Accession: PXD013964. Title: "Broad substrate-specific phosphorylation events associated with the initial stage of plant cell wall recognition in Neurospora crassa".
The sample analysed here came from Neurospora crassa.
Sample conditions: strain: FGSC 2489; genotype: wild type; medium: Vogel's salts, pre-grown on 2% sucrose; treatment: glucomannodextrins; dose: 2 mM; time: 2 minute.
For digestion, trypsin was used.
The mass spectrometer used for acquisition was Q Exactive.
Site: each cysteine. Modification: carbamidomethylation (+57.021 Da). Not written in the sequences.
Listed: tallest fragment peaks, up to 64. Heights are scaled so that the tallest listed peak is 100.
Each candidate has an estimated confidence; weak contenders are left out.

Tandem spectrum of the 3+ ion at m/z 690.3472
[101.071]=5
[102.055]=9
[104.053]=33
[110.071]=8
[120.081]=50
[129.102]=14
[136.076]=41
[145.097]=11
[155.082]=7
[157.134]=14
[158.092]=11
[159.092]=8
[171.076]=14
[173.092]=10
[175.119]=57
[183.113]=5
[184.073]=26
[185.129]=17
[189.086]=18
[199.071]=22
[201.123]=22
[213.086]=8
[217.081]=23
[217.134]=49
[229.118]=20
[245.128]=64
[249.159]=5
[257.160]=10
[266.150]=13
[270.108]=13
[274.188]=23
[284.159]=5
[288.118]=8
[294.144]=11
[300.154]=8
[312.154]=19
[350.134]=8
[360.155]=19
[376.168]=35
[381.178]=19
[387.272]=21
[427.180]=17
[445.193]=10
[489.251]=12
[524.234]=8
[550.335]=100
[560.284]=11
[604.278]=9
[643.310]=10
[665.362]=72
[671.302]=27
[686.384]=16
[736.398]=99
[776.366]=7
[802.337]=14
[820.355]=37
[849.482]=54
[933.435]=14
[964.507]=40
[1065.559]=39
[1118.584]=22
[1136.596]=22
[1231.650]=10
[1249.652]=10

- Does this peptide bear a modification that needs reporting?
  Modifications to report: none.

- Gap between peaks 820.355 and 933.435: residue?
  A residue mass of 113.084, that of leucine or isoleucine (L/I), matches the observed gap of 113.080.

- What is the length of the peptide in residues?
  18 residues long.

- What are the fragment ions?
  175.119 = y1 +R, 274.188 = y2 +V, 387.272 = y3 +L, 550.335 = y4 +Y, 665.362 = y5 +D, 736.398 = y6 +A, 849.482 = y7 +L, 964.507 = y8 +D, 1065.559 = y9 +T, 1136.596 = y10 +A, 217.081 = b2 +ES, 445.193 = b4 +LD, 820.355 = b7 +PFM, 933.435 = b8 +L, 158.092 = y1-17, 257.160 = y2-17, 1118.584 = y10-18, 560.284 = y10-17(2+), 199.071 = b2-18, 312.154 = b3-18, 427.180 = b4-18, 524.234 = b5-18, 671.302 = b6-18, 802.337 = b7-18, 102.055 = a1, 189.086 = a2, 145.097 = AT-28 internal, 155.082 = AT-18 internal, 157.134 = LA-28 internal, 173.092 = AT internal, 183.113 = SL-18 internal, 185.129 = LA internal, 201.123 = SL internal, 213.086 = DP internal, 217.134 = PF-28 internal, 229.118 = LD internal, 245.128 = PF internal, 270.108 = ATD-18 internal, 288.118 = ATD internal, 300.154 = DLA internal, 350.134 = ADY internal, 360.155 = DPF internal, 376.168 = PFM internal, 489.251 = PFML internal, 104.053 = imm. M, 120.081 = imm. F, 136.076 = imm. Y

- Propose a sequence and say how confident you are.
  ESLDPFMLATDLADYLVR - 99%

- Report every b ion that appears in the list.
  b2, b4, b7 and b8.

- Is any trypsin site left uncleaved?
  It has none.

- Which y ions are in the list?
  y1, y2, y3, y4, y5, y6, y7, y8, y9 and y10.

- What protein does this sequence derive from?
  argininosuccinate lyase (arg-10, Q7S4I8), residues 368 to 385.